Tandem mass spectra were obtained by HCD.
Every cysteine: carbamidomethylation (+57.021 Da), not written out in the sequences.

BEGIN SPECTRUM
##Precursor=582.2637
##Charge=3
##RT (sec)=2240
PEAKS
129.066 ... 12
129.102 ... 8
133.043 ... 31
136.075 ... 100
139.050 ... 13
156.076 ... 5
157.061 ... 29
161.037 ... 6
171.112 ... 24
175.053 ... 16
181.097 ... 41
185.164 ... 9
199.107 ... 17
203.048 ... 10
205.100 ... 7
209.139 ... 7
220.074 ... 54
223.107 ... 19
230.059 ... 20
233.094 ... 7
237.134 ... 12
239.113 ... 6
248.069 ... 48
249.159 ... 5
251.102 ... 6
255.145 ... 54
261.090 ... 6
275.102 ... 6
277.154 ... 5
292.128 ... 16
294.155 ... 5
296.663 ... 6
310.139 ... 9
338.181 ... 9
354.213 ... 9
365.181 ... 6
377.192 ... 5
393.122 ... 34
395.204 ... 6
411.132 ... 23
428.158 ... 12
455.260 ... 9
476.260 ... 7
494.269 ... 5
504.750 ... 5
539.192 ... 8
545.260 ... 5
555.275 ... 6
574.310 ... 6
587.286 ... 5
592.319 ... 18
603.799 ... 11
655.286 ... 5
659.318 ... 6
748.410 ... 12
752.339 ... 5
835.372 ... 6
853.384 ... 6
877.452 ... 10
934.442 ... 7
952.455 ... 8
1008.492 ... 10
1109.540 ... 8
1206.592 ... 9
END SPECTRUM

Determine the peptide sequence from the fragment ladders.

Precursor m/z = 582.2637, charge = 3+, neutral mass = 1743.769 Da.

y series from the C-terminal end, starting value H2O + H+ (19.018):
y2 255.145: +236.127 = possibly H + V
y3 354.213: +99.068 = V
y4 455.260: +101.047 = T
y5 592.319: +137.059 = H
y? 748.410: +156.091 = possibly R, or G + V
y? 877.452: +129.042 = E
y? 1008.492: +131.040 = M
y? 1109.540: +101.048 = T
y? 1206.592: +97.052 = P
The last y ion falls 538.18 short of MH+, which corresponds to an unresolved gap

Reading from the N-terminal end, the b series starts at a proton (1.007):
b2 248.069: +247.062 = possibly C(+57.02) + S
b3 411.132: +163.063 = Y
b4 539.192: +128.060 = Q

Partial sequence: {247.062}YQPTME{156.091}HTV{236.127}.

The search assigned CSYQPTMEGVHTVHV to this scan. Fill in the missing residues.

The gap of 247.062 is C(+57.02)S, calculated 247.063.
The gap of 156.091 is GV, calculated 156.090.
The gap of 236.127 is HV, calculated 236.127.
The whole peptide comes to 1743.771 Da, against 1743.769 measured.

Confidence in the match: very high
Labelled peaks: 255.145 = y(2); 354.213 = y(3); 455.260 = y(4); 592.319 = y(5); 296.663 = y(5)(2+); 748.410 = y(7); 877.452 = y(8); 1008.492 = y(9); 504.750 = y(9)(2+); 1109.540 = y(10); 555.275 = y(10)(2+); 1206.592 = y(11); 603.799 = y(11)(2+); 248.069 = b(2); 411.132 = b(3); 539.192 = b(4); 237.134 = y(2)-18; 574.310 = y(5)-18; 659.318 = y(12)-17(2+); 230.059 = b(2)-18; 393.122 = b(3)-18; 133.043 = a(1); 220.074 = a(2); 171.112 = int. PT-28; 181.097 = int. PT-18; 199.107 = int. PT; 205.100 = int. TM-28; 223.107 = int. SY-28; 233.094 = int. TM; 239.113 = int. HT; 251.102 = int. SY; 261.090 = int. ME; 292.128 = int. YQ; 294.155 = int. GVH; 338.181 = int. VHT; 395.204 = int. GVHT; 136.075 = imm Y